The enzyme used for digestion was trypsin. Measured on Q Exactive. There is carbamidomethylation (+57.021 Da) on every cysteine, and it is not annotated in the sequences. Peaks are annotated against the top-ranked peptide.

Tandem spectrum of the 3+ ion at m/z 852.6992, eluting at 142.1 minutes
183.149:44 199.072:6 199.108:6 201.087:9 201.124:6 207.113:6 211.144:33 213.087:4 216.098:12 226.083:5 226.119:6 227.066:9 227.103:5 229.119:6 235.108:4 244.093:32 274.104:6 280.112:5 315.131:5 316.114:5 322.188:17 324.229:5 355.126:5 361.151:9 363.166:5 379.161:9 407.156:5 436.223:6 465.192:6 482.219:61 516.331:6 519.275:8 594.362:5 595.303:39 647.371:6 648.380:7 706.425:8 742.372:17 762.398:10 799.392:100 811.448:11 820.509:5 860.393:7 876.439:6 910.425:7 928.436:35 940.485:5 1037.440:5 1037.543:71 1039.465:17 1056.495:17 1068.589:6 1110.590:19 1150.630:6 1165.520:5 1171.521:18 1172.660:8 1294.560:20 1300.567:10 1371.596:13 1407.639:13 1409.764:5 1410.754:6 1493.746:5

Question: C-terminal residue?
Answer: R (arginine).

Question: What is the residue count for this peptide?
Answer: Residue count: 22.

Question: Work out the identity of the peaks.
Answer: 322.188 is y2 +FR, 482.219 is y3 +C, 595.303 is y4 +I, 742.372 is y5 +F, 799.392 is y6 +G, 928.436 is y7 +E, 1056.495 is y8 +Q, 1171.521 is y9 +D, 1300.567 is y10 +E, 1371.596 is y11 +A, 244.093 is b3 +GDA, 407.156 is b4 +Y, 465.192 is y3-NH3, 910.425 is y7-H2O, 1039.465 is y8-NH3, 226.083 is b3-H2O, 216.098 is a3, 379.161 is a4, 201.087 is internal-AE, 201.124 is internal-DL-CO, 207.113 is internal-AY-CO, 229.119 is internal-DL, 235.108 is internal-AY, 274.104 is internal-TGD, 315.131 is internal-QEG, 316.114 is internal-AED, 363.166 is internal-FNT

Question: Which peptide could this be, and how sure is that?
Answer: GDAYFNTGDLMAEDQEGFICFR
ID confidence: 0.99

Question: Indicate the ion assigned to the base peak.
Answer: The annotation at m/z 799.392 is y6, which stands for the last 6 residues (GFICFR), charge 1+.

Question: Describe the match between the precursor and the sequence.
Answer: +1.0 ppm, based on a calculated m/z of 852.6984.

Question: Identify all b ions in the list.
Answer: b3 and b4.